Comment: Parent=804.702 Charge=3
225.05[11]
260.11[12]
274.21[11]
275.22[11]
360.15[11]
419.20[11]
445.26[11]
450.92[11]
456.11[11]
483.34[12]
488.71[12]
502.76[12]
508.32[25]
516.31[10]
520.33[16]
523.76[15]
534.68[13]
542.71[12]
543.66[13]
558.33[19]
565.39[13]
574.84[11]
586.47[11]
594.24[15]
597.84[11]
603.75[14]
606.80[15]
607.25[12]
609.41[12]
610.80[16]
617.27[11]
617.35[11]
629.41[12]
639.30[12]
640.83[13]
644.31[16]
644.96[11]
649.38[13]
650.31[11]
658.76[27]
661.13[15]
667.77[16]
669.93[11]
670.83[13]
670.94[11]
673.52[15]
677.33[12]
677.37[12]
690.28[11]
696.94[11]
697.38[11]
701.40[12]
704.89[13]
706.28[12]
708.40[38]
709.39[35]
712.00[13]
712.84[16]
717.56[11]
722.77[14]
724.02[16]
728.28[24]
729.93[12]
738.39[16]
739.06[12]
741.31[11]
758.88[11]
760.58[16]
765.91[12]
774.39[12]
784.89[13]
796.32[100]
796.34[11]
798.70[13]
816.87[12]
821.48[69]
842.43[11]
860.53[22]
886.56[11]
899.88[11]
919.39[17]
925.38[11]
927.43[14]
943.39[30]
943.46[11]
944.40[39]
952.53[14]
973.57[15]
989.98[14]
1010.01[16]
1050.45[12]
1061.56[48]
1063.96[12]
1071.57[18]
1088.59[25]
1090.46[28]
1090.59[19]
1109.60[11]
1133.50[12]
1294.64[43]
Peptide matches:
1) LHDSNGDGFFDEQELEALFTK [fairly high]
PTMs: none
Chemical formula: C107H154N26O38
Theoretical neutral mass: 2411.0917 Da
Matched intensity: 29%
Backbone bonds with an ion: 8 of 20
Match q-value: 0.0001
Order taken from the database: L1-G8, D11-E12, Q13-E14, E16-A17, L18-T20
Marked peaks:
| m/z | ion |
|---|---|
| 508.32 | y(4) |
| 594.24 | b(11)-H2O(2+) |
| 607.25 | b(6)-NH3 |
| 658.76 | b(12)-H2O(2+) |
| 667.77 | b(12)(2+) |
| 708.40 | y(6) |
| 796.32 | b(8) |
| 798.70 | p-H2O(3+) |
| 821.48 | y(7) |
| 925.38 | b(9)-H2O |
| 943.39 | b(9) |
| 944.40 | b(17)-NH3(2+) |
| 1061.56 | y(9)-NH3 |
| 1090.46 | b(10) |
| 1133.50 | b(20)(2+) |

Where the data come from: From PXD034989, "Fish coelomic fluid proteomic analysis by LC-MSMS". Proteins were digested with trypsin. Mass spectrometer used: timsTOF Pro.